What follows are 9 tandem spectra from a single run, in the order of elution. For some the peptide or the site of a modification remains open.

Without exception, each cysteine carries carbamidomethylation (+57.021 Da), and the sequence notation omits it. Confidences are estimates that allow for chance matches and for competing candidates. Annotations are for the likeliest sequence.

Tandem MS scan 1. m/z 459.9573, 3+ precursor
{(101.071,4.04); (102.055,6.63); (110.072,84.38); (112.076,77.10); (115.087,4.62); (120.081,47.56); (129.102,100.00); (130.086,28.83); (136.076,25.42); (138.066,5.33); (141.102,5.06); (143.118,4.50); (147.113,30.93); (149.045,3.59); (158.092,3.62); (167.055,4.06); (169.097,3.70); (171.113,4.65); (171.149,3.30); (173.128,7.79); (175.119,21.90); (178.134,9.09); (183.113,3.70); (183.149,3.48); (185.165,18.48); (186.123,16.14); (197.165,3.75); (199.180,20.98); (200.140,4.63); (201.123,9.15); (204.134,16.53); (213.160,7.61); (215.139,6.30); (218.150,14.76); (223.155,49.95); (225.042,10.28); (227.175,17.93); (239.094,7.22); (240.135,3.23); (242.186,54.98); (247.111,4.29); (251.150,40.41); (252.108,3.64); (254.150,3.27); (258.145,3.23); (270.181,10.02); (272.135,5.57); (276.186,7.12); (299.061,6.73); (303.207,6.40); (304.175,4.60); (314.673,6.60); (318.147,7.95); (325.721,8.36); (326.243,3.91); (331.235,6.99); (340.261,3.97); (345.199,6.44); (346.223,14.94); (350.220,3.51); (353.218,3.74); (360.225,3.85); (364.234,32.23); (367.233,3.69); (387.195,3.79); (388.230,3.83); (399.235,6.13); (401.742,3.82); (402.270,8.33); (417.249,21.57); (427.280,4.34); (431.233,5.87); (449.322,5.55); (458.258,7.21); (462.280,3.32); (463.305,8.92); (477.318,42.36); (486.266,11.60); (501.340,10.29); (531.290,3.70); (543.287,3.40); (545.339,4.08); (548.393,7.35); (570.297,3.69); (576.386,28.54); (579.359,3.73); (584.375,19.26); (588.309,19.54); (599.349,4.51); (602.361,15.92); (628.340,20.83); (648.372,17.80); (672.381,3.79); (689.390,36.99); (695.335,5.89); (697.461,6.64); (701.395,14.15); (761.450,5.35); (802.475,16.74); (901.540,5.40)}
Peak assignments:
147.113 → y1+
204.134 → y2+
360.225 → y4+
417.249 → y5+
545.339 → y6+
602.361 → y7+
689.390 → y8+
345.199 → y8++
802.475 → y9+
401.742 → y9++
901.540 → y10+
251.150 → b2+
364.234 → b3+
477.318 → b4+
576.386 → b5+
129.102 → y1-H2O+
130.086 → y1-NH3+
186.123 → y2-H2O+
346.223 → b3-H2O+
579.359 → b12-NH3++
223.155 → a2+
449.322 → a4+
548.393 → a5+
240.135 → LSG-H2O internal
258.145 → LSG internal
326.243 → ILV internal
340.261 → IIL internal
110.072 → imm(H)
Best hit: HIILVLSGKGGVGK [0.99]
Precursor error: -0.2 ppm | Observed mass: 1376.850 Da

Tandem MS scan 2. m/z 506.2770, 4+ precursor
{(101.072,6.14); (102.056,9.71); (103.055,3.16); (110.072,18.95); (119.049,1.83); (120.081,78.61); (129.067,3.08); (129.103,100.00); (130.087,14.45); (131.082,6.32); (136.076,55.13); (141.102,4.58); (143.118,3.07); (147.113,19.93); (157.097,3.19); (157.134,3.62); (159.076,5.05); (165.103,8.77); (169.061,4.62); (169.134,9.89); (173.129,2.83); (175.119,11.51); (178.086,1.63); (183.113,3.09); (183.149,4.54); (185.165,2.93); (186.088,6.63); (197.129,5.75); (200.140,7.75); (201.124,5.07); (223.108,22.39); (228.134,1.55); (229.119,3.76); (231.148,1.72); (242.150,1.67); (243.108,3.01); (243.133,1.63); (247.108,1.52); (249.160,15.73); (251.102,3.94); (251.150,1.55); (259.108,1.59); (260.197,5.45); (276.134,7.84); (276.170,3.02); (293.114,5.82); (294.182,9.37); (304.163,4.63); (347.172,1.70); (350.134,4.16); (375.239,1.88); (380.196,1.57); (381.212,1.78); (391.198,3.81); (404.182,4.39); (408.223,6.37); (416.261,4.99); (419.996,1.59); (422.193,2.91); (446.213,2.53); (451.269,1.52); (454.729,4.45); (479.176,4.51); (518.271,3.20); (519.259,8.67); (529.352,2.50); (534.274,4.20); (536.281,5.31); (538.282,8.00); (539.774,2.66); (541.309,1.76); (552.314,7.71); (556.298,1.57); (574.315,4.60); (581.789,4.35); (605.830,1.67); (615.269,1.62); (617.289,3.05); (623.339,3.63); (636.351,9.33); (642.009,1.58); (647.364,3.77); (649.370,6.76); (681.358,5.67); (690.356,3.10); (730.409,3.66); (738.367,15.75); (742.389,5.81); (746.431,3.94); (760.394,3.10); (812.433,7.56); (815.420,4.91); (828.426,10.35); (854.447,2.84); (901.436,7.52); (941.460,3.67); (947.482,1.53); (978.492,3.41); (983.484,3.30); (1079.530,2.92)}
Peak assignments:
147.113 → y1+
294.182 → y2+
408.223 → y3+
536.281 → y4+
649.370 → y5+
812.433 → y6+
941.460 → y7+
539.774 → y8++
760.394 → y12++
375.239 → b3+
541.309 → b9++
605.830 → b10++
129.103 → y1-H2O+
130.087 → y1-NH3+
276.170 → y2-H2O+
391.198 → y3-NH3+
518.271 → y4-H2O+
519.259 → y4-NH3+
815.420 → y13-H2O++
347.172 → FQA internal
101.072 → imm(Q)
102.056 → imm(E)
110.072 → imm(H)
120.081 → imm(F)
136.076 → imm(Y)
Best hit: VKFQAKLEHEYIQNFK [0.99]
Precursor error: +2.7 ppm | Observed mass: 2021.079 Da

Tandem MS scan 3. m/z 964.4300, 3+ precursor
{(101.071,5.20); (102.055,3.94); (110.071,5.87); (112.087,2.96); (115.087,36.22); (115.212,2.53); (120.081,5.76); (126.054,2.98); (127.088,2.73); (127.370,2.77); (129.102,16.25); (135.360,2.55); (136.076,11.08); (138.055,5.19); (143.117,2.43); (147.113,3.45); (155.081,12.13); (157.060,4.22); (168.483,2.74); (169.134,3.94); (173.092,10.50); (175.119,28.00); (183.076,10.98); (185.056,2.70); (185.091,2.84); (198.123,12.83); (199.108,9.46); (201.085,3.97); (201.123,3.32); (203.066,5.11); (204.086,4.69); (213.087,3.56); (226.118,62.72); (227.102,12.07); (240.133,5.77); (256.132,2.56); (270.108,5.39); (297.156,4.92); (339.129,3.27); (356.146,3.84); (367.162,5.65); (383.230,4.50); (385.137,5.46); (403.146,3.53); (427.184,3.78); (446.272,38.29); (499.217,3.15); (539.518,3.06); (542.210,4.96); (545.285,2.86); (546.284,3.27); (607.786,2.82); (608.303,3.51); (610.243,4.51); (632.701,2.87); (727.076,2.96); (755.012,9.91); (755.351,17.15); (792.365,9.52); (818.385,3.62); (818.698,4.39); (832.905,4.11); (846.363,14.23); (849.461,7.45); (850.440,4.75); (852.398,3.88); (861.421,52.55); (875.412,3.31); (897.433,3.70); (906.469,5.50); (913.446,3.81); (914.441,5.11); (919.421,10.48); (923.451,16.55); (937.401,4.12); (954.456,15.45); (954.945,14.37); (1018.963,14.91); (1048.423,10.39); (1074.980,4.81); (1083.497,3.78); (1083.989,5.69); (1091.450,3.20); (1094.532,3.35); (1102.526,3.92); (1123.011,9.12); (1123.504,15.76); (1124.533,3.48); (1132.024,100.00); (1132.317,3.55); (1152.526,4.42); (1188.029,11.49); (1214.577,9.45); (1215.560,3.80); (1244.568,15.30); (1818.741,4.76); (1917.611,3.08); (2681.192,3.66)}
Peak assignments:
175.119 → y1+
446.272 → y4+
937.401 → y8+
832.905 → y14++
861.421 → y15++
954.456 → y17++
1018.963 → y18++
1083.497 → y19++
1132.024 → y20++
1244.568 → y22++
201.085 → b2+
403.146 → b4+
1074.980 → y19-NH3++
1123.011 → y20-H2O++
1123.504 → y20-NH3++
183.076 → b2-H2O+
270.108 → b3-H2O+
385.137 → b4-H2O+
610.243 → b6-H2O+
102.055 → a1+
173.092 → a2+
185.056 → SD-H2O internal
185.091 → DP-CO internal
198.123 → PQ-CO internal
199.108 → PE-CO internal
203.066 → SD internal
213.087 → DP internal
226.118 → PQ internal
227.102 → PE internal
356.146 → PEE internal
427.184 → PEEA internal
542.210 → PEEAD internal
101.071 → imm(Q)
112.087 → imm(R-NH3)
Best hit: EASDPQPEEADGGLKSWRESCDSALR with an M+1 precursor [0.90]
Observed mass: 2890.268 Da (M+1 peak)

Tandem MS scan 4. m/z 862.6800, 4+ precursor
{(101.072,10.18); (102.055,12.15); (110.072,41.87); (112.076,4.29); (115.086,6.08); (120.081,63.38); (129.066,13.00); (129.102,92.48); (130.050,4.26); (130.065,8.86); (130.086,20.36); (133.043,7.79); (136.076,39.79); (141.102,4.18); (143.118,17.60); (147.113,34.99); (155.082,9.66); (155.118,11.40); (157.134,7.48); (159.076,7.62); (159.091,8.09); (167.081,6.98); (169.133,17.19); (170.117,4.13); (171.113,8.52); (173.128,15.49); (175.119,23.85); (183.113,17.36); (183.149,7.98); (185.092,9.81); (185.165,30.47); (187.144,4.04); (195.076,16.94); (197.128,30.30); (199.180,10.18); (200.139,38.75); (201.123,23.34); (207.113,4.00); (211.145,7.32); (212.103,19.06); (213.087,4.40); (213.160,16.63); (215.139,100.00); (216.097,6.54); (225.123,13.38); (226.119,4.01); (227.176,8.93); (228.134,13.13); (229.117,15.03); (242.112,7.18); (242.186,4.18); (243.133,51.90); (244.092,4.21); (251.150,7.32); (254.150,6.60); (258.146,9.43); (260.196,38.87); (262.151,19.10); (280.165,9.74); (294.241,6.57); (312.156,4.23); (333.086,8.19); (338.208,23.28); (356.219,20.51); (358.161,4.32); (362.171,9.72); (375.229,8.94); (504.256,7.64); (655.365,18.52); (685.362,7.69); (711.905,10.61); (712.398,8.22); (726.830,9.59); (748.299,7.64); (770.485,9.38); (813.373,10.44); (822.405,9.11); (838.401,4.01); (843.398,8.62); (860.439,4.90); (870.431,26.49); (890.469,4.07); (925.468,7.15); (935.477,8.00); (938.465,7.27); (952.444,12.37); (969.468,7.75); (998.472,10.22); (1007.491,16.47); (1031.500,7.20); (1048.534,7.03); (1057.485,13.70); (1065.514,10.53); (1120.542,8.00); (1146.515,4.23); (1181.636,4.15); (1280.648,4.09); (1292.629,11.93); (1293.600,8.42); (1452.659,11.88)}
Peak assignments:
147.113 → y1+
260.196 → y2+
375.229 → y3+
685.362 → y5+
870.431 → y7+
1007.491 → y8+
504.256 → y8++
1292.629 → y11+
1452.659 → y12+
726.830 → y12++
243.133 → b2+
356.219 → b3+
129.102 → y1-H2O+
130.086 → y1-NH3+
242.186 → y2-H2O+
225.123 → b2-H2O+
338.208 → b3-H2O+
1280.648 → b11-NH3+
102.055 → a1+
215.139 → a2+
333.086 → CGD internal
358.161 → VEE internal
101.072 → imm(Q)
110.072 → imm(H)
120.081 → imm(F)
133.043 → imm(C(cam))
136.076 → imm(Y)
Best hit: EILVEESNVQRVDSPVTVCGDIHGQFYDLK with an M+1 precursor [0.90]
Observed mass: 3446.691 Da (M+1 peak)

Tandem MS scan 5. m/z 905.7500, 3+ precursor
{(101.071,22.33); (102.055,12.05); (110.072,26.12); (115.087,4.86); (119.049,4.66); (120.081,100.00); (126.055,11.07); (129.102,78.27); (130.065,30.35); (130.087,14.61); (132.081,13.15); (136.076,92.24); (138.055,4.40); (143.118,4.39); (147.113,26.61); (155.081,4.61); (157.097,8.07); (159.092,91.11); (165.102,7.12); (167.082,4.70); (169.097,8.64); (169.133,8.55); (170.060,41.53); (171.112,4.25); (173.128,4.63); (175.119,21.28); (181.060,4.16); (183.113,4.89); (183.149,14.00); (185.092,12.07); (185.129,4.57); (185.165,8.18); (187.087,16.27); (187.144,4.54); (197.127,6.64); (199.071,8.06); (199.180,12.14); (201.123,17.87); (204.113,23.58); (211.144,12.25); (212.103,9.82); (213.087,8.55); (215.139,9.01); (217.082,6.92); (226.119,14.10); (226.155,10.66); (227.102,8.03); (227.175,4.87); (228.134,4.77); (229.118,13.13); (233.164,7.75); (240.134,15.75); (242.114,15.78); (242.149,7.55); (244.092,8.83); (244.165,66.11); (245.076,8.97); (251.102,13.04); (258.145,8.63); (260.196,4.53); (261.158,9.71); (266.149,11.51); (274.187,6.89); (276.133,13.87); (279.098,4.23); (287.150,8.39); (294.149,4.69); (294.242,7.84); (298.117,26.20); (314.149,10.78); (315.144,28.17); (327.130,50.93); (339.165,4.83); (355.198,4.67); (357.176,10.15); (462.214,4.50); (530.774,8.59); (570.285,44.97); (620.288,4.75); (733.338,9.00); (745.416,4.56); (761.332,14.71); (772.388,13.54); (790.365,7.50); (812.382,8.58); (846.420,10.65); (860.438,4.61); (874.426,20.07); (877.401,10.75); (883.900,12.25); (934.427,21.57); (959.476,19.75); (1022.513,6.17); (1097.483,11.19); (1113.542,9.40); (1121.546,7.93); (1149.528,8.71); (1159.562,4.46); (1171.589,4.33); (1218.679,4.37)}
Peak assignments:
147.113 → y1+
244.165 → y2+
570.285 → y5+
733.338 → y6+
790.365 → y7+
877.401 → y8+
934.427 → y9+
1097.483 → y10+
315.144 → b2+
462.214 → b3+
129.102 → y1-H2O+
130.087 → y1-NH3+
226.155 → y2-H2O+
298.117 → b2-NH3+
287.150 → a2+
327.130 → PND internal
357.176 → LQD internal
101.071 → imm(Q)
102.055 → imm(E)
120.081 → imm(F)
136.076 → imm(Y)
159.092 → imm(W)
Best hit: WQFVEKLQDLDTDYGSGYPNDPK [0.90]
Precursor error: -8.0 ppm | Observed mass: 2714.228 Da

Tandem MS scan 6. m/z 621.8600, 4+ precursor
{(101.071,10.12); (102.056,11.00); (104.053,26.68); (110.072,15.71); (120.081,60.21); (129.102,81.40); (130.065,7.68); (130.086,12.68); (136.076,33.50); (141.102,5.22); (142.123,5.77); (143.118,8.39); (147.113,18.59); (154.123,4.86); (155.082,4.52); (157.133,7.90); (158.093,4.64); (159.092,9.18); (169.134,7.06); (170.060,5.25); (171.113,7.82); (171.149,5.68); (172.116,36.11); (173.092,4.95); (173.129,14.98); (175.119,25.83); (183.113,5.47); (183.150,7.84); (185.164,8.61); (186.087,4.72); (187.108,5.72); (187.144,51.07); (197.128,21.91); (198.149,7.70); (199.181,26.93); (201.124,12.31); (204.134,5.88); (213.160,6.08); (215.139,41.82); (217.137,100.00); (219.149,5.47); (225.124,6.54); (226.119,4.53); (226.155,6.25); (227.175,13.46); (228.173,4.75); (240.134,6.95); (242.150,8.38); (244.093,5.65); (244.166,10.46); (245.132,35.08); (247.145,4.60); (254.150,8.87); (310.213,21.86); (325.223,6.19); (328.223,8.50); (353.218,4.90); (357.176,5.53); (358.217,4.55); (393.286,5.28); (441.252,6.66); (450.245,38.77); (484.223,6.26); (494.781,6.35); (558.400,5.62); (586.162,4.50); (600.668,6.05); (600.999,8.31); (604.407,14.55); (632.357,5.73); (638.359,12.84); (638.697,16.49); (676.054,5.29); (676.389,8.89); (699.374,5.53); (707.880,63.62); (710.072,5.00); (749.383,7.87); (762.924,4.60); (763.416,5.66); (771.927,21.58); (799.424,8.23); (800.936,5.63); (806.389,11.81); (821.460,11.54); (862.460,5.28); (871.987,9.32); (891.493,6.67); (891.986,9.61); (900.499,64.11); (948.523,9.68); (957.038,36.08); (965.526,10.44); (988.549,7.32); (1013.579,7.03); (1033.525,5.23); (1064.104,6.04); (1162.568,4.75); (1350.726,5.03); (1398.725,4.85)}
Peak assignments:
175.119 → y1+
450.245 → y3+
707.880 → y12++
771.927 → y13++
821.460 → y14++
871.987 → y15++
900.499 → y16++
600.668 → y16+++
957.038 → y17++
638.359 → y17+++
1013.579 → y18++
676.054 → y18+++
1064.104 → y19++
245.132 → b2+
358.217 → b3+
158.093 → y1-NH3+
699.374 → y12-NH3++
762.924 → y13-H2O++
763.416 → y13-NH3++
891.493 → y16-H2O++
891.986 → y16-NH3++
948.523 → y17-NH3++
441.252 → b4-H2O+
217.137 → a2+
143.118 → LG-CO internal
171.113 → LG internal
173.129 → TV-CO internal
183.113 → TV-H2O internal
186.087 → NA internal
187.144 → IT-CO internal
197.128 → IT-H2O internal
199.181 → LI-CO internal
201.124 → TV internal
215.139 → IT internal
226.155 → KP internal
227.175 → LI internal
228.173 → VK internal
310.213 → LIT-H2O internal
325.223 → VKP internal
328.223 → LIT internal
101.071 → imm(Q)
104.053 → imm(M)
120.081 → imm(F)
600.999 → y16+++ iso1
638.697 → y17+++ iso1
676.389 → y18+++ iso1
Best hit: MLITILGTVKPNANRIALDFQR [0.99]
Precursor error: +2.5 ppm | Observed mass: 2483.411 Da

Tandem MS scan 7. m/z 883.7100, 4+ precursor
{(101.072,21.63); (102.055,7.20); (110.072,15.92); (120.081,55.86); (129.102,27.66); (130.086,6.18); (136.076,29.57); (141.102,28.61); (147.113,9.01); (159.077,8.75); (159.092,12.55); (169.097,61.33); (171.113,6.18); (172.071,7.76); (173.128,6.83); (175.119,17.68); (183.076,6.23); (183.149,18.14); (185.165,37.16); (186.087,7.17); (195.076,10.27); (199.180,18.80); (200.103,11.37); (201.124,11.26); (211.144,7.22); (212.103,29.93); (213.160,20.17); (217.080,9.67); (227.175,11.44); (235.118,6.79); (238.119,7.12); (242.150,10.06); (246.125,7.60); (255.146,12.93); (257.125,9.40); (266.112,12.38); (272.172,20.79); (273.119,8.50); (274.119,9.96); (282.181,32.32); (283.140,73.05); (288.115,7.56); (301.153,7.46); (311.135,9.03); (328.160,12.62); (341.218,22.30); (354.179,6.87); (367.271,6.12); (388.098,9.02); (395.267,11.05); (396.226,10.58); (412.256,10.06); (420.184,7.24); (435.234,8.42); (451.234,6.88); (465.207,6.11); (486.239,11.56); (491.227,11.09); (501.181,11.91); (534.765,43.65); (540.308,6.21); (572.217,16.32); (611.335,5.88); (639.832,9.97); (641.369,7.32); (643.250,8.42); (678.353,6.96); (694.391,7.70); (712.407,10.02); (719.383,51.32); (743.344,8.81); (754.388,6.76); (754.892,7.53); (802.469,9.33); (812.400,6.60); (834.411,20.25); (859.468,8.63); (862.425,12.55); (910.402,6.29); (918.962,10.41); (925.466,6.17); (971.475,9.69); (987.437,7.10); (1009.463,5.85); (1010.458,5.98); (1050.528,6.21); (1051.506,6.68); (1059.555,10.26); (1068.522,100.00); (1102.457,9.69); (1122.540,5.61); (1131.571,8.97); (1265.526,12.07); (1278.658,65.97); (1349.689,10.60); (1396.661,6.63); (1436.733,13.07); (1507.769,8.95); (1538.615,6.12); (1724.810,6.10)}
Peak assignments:
175.119 → y1+
272.172 → y2+
435.234 → y3+
719.383 → y6+
834.411 → y7+
971.475 → y8+
486.239 → y8++
1068.522 → y9+
534.765 → y9++
1278.658 → y11+
639.832 → y11++
1349.689 → y12+
1436.733 → y13+
1507.769 → y14+
754.388 → y14++
862.425 → y16++
918.962 → y17++
1059.555 → y20++
213.160 → b2+
341.218 → b3+
412.256 → b4+
641.369 → b6+
712.407 → b7+
859.468 → b8+
1131.571 → b11+
255.146 → y2-NH3+
1051.506 → y9-NH3+
694.391 → b7-H2O+
185.165 → a2+
141.102 → PA-CO internal
159.077 → SA internal
169.097 → PA internal
172.071 → GN internal
173.128 → LS-CO internal
183.149 → PI-CO internal
186.087 → AN internal
199.180 → IL-CO internal
200.103 → QA internal
201.124 → LS internal
211.144 → PI internal
212.103 → NP internal
217.080 → SE internal
227.175 → IL internal
235.118 → PH internal
242.150 → IQ internal
273.119 → SAN internal
282.181 → PAI internal
283.140 → ANP internal
301.153 → AQT internal
328.160 → QAQ internal
354.179 → ANPA internal
395.267 → PAIL internal
396.226 → NPAI internal
451.234 → PANPA internal
101.072 → imm(Q)
102.055 → imm(E)
110.072 → imm(H)
120.081 → imm(F)
136.076 → imm(Y)
754.892 → y14++ iso1
Best hit: VIQAQTAFSANPANPAILSEASAPIPHDGNLYPR with an M+1 precursor [0.90]
Observed mass: 3530.811 Da (M+1 peak)

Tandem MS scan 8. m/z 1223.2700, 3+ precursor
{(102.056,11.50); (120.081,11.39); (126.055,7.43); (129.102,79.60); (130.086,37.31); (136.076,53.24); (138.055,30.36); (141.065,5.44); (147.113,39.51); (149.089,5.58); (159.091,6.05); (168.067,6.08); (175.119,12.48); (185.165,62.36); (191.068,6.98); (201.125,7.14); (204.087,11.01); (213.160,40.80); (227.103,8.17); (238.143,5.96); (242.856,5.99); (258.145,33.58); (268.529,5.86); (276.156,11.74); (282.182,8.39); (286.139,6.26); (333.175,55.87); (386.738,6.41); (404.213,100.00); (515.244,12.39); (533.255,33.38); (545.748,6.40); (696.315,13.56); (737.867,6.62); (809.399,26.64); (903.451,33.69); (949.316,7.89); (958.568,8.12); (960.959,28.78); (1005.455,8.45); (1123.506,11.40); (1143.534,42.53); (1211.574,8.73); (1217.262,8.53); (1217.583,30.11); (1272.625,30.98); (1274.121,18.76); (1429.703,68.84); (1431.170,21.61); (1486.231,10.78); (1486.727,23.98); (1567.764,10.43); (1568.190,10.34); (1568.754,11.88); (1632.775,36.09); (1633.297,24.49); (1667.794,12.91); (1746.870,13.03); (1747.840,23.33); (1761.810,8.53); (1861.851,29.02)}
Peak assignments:
147.113 → y1+
276.156 → y2+
333.175 → y3+
404.213 → y4+
533.255 → y5+
696.315 → y6+
809.399 → y7+
1123.506 → y10+
903.451 → y16++
960.959 → y17++
213.160 → b2+
1746.870 → b17+
1861.851 → b18+
1272.625 → b24++
1429.703 → b27++
1486.231 → b28++
1567.764 → b29++
1667.794 → b31++
129.102 → y1-H2O+
130.086 → y1-NH3+
258.145 → y2-H2O+
515.244 → y5-H2O+
185.165 → a2+
1217.262 → precursor-NH3+++
102.056 → imm(E)
136.076 → imm(Y)
1486.727 → b28++ iso1
Best hit: VLVSLSAGGRDEGNYLDDALVRQDAQDLYEAGEK with an M+1 precursor [0.90]
Observed mass: 3666.788 Da (M+1 peak)

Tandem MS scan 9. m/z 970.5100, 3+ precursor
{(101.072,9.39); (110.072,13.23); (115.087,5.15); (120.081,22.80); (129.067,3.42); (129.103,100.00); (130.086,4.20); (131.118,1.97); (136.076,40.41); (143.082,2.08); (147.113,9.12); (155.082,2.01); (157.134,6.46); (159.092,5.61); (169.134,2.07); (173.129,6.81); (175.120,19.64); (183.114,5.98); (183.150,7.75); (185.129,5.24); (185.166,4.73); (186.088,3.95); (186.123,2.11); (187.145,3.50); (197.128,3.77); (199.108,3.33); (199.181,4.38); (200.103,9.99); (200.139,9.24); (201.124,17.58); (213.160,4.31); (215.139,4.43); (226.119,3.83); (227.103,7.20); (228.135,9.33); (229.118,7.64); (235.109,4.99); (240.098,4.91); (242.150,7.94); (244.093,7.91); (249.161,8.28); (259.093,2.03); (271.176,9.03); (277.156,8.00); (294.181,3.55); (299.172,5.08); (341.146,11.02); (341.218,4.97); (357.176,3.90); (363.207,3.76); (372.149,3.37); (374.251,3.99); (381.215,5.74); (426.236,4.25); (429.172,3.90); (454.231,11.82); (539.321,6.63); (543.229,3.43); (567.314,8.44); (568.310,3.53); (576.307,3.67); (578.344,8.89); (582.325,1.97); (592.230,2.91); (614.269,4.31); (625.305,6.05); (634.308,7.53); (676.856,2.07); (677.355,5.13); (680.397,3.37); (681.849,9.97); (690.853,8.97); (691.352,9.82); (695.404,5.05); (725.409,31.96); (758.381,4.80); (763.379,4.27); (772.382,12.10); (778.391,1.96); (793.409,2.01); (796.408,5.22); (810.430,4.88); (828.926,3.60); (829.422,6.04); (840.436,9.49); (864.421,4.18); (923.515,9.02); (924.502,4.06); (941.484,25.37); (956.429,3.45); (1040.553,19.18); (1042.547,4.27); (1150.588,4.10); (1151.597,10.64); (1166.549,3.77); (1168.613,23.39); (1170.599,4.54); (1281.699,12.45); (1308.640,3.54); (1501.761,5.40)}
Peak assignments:
175.120 → y1+
374.251 → y3+
578.344 → y5+
725.409 → y6+
363.207 → y6++
840.436 → y7+
941.484 → y8+
1040.553 → y9+
1168.613 → y10+
1281.699 → y11+
1501.761 → y13+
229.118 → b2+
810.430 → b7+
923.515 → b8+
1150.588 → y10-H2O+
1151.597 → y10-NH3+
793.409 → b7-NH3+
567.314 → b10-H2O++
201.124 → a2+
341.146 → PEN internal
341.218 → NLL internal
357.176 → ENL internal
372.149 → DQQ internal
429.172 → DQQG internal
454.231 → PENL internal
680.397 → PENLLI internal
101.072 → imm(Q)
120.081 → imm(F)
136.076 → imm(Y)
Best hit: DLKPENLLIDQQGYIQVTDFGFAKR with an M+1 precursor [0.65]; else DLKPENLLIDQ[+0.9840]QGYIQVTDFGFAKR [0.10]; else DLKPENLLIDQQ[+0.9840]GYIQVTDFGFAKR [0.10]
Observed mass: 2908.508 Da (M+1 peak)

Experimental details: The sample comes from Homo sapiens. Sample details: material: peripheral blood mononuclear cells; treatment: inflammatory stimulation plus dexamethasone; extract: cytoplasmic proteins. The protease used was trypsin. Fragmented using HCD.